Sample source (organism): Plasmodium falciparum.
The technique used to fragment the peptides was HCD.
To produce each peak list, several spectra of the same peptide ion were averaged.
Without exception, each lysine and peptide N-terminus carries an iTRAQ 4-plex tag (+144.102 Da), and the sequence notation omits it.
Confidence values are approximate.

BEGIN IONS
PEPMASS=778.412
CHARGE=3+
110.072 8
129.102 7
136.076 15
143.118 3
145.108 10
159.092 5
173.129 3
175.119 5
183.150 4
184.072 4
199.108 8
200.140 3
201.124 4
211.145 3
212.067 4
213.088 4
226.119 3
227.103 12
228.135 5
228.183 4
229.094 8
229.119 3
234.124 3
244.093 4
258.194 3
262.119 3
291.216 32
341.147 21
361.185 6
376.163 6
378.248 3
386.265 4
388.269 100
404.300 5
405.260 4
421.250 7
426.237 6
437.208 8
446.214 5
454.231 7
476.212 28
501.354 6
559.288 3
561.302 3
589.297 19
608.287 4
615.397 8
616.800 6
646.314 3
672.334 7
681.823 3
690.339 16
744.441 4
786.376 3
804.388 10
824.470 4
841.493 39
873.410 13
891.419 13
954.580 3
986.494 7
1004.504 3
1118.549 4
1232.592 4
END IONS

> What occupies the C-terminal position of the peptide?
K = lysine.

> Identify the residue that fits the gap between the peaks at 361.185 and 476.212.
Gap: 115.027 | Match: aspartate (D) | Residue mass: 115.027

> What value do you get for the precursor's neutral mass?
2332.214 Da, found by subtracting 1.00728 from the m/z and multiplying the difference by 3.

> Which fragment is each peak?
y1 at 291.216 | y2 at 388.269 | y3 at 501.354 | y4 at 615.397 | y5 at 744.441 | y6 at 841.493 | y6(2+) at 421.250 | y7 at 954.580 | b2 at 361.185 | b3 at 476.212 | b4 at 589.297 | b5 at 690.339 | b6 at 804.388 | b7 at 891.419 | b8 at 1004.504 | b9 at 1118.549 | b10 at 1232.592 | y6-NH3 at 824.470 | b5-H2O at 672.334 | b6-H2O at 786.376 | b7-H2O at 873.410 | b8-H2O at 986.494 | a4 at 561.302 | internal SI-CO at 173.129 | internal IP-CO at 183.150 | internal PE-CO at 199.108 | internal IN-CO at 200.140 | internal SI at 201.124 | internal IP at 211.145 | internal PE at 227.103 | internal IN at 228.135 | internal NN at 229.094 | internal DI at 229.119 | internal NF-CO at 234.124 | internal EN at 244.093 | internal NF at 262.119 | internal PEN at 341.147 | internal NNF at 376.163 | internal IPEN at 454.231 | intact tag at 145.108

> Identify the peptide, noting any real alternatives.
TDDITNSINNFIPENLPK
Match confidence: firm, 99%
Also possible: none in contention

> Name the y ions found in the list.
y1, y2, y3, y4, y5, y6 and y7.

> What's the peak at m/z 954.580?
For m/z 954.580, the assignment is y7: the last 7 residues (IPENLPK), charge 1+.